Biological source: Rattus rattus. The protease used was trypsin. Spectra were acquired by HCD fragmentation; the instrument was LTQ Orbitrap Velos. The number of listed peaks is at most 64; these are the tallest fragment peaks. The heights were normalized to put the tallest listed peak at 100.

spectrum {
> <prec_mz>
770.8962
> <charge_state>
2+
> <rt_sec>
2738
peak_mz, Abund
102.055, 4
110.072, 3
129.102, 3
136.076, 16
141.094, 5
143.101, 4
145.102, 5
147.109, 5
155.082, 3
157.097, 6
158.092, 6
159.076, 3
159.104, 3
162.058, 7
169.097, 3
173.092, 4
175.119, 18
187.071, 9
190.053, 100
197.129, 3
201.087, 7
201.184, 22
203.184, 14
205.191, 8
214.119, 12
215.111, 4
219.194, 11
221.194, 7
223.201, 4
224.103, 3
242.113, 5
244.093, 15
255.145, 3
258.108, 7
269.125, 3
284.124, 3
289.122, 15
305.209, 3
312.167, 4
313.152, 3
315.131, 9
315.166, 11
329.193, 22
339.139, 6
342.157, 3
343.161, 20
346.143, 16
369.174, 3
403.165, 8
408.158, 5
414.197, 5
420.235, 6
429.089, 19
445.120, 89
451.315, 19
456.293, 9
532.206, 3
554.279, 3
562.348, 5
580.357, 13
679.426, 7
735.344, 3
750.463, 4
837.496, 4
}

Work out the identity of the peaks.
{"imm. E": 102.06, "a1": 162.06, "b1": 190.05, "int VGG": 214.12, "int GGE": 244.09, "int GEA": 258.11, "b2": 289.12, "tag ion": 305.21, "int GGEA": 315.13, "int VGGE": 343.16, "b3": 346.14, "b4": 403.17, "y1": 451.32, "b5": 532.21, "y2-H2O": 562.35, "y2": 580.36, "y3": 679.43, "y4": 750.46, "y5": 837.50}

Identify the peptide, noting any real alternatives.
(ac)-M(ox)VGGEATSAVEK(itraq8)
Estimated confidence: secure, 99%

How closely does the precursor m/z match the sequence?
The mass error is +1.4 ppm, as the calculated m/z is 770.8951.

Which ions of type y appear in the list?
y1, y2, y3, y4 and y5.

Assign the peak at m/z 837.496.
At m/z 837.496: y5, corresponding to the last 5 residues (SAVEK), charge 1+.

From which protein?
CDKN2AIP N-terminal-like protein (Cdkn2aipnl, Q5RK03, Rattus norvegicus), residues 1 to 12; the same sequence is also encoded elsewhere (other genes: 1).